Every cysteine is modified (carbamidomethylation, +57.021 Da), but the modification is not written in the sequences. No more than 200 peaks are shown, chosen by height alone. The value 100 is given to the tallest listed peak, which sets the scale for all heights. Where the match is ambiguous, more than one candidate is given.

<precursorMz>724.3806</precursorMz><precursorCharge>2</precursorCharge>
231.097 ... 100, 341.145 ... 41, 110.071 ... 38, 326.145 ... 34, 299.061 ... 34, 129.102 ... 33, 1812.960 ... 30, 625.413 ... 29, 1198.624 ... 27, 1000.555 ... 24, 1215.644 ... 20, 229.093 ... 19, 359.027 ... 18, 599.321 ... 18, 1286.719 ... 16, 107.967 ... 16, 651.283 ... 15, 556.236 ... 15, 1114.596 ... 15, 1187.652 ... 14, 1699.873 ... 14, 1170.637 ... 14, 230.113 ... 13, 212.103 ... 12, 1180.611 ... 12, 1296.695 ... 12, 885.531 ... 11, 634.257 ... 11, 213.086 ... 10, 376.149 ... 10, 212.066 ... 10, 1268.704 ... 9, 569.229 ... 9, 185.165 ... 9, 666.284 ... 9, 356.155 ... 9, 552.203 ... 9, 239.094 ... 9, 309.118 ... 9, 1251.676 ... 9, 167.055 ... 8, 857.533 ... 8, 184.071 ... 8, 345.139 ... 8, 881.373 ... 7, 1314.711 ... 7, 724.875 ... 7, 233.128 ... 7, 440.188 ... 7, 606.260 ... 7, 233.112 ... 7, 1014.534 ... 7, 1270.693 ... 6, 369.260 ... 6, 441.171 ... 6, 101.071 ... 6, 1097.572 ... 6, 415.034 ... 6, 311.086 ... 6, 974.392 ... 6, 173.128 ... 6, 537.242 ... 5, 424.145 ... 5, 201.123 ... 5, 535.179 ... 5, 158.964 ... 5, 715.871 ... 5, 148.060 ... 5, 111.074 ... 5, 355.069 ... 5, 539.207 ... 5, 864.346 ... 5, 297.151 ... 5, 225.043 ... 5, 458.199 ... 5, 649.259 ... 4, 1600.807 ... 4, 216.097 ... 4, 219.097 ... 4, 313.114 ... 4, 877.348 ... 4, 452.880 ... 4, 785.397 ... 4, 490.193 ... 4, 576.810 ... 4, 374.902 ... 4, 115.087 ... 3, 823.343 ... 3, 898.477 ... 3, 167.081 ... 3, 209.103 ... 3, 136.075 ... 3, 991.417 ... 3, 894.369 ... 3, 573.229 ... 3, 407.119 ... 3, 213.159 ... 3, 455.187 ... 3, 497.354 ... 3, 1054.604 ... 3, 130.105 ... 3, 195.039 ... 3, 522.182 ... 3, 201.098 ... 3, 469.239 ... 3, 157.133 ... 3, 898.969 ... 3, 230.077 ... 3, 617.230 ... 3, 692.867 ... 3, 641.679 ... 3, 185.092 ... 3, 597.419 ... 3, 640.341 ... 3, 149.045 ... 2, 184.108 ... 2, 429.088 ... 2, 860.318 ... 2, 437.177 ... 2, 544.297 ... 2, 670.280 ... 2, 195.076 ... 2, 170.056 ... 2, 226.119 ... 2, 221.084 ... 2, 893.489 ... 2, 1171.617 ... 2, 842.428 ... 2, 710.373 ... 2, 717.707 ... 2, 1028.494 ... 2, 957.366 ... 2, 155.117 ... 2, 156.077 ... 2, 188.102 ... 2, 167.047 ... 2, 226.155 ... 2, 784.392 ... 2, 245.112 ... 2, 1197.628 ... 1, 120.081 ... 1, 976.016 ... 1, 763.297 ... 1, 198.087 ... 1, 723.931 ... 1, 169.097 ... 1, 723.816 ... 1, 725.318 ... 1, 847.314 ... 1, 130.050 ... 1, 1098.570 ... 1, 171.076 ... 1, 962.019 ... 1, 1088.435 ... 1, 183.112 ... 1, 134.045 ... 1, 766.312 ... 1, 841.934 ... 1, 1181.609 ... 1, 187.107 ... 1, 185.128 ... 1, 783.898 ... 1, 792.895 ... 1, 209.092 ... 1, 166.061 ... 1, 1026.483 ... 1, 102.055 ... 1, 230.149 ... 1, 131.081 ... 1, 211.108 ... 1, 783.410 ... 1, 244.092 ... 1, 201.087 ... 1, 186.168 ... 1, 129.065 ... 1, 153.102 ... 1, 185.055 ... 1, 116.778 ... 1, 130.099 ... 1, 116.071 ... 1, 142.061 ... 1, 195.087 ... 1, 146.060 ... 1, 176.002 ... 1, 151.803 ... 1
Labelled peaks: 134.045 [y1], 233.112 [y2], 823.343 [y7], 213.159 [b2], 369.260 [b3], 497.354 [b4], 625.413 [b5], 885.531 [b7], 1000.555 [b8], 1114.596 [b9], 1215.644 [b10], 1314.711 [b11], 1097.572 [b9-NH3], 1197.628 [b10-H2O], 1198.624 [b10-NH3], 599.321 [b10-H2O++], 1296.695 [b11-H2O], 185.165 [a2], 597.419 [a5], 857.533 [a7], 1187.652 [a10], 1286.719 [a11], 715.871 [precursor-NH3++], 101.071 [imm Q], 136.075 [imm Y], 186.168 [a2 isotope], 1098.570 [b9-NH3 isotope]
Assignment: VIRKQPYDNTVD
Confidence in the match: 99%
Modified residues: none
Molecular formula: C63H102N18O21
Intensity explained: 22%
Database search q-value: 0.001
Peptide ends: one end was not made by the enzyme

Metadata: Sample species: Homo sapiens. Conditions of this sample: strain: HEK 293T cells (expression host); material: purified recombinant Sgk3 protein; extract: GluC digest. The enzyme used for digestion was Glu-C. Instrument: Q Exactive. The peak lists were processed by MaxQuant, which moves fragments of known charge to their 1+ m/z.